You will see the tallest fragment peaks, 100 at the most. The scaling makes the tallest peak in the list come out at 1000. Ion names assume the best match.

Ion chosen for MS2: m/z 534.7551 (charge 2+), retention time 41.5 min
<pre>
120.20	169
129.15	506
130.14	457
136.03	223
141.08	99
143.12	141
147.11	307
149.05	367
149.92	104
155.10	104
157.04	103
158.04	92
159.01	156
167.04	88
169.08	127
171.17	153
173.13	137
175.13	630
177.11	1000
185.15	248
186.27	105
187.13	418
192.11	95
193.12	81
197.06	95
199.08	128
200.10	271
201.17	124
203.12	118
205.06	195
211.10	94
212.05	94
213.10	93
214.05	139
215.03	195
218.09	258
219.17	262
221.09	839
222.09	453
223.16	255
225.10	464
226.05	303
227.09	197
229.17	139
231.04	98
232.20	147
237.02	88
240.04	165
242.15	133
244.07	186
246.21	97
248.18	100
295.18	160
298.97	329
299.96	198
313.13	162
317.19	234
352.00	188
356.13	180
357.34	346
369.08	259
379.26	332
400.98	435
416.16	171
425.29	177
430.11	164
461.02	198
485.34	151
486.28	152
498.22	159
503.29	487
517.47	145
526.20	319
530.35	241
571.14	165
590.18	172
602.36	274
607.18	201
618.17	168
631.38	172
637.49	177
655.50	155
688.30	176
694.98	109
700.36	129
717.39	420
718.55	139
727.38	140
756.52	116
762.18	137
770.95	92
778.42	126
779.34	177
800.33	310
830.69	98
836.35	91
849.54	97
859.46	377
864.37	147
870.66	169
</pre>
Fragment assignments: y1-18 = 129.15, y1 = 147.11, a2 = 177.11, b2-18 = 187.13, y2-18 = 200.10, b2 = 205.06, y2 = 218.09, y3 = 317.19, y5-17 = 486.28, y5 = 503.29, y6 = 602.36, y7-17 = 700.36, y7 = 717.39, y7 iso1 = 718.55, y8 = 864.37
Putative IDs: {"GFM[Oxidation]DVADVAK": "very high"}
Chemical formula: C46H73N11O16S; Calculated monoisotopic mass: 1067.4957 Da; Mass error: -0.1 ppm; Explained intensity: 23%; Cleavages seen: 7 of 9; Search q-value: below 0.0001; From protein: Short-chain dehydrogenase/reductase SDR (MSMEI_4257, I7FPS4); Protein's organism: Mycolicibacterium smegmatis; Precursor neutral mass: 1067.496 Da; Order not shown by the fragments: G1-F2, A6-D7

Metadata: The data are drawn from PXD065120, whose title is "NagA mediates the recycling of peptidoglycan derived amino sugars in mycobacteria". The sample comes from Mycolicibacterium smegmatis. The digesting enzyme was trypsin. Source instrument: Orbitrap Fusion. The fragment scans are low resolution (about ±0.5 m/z).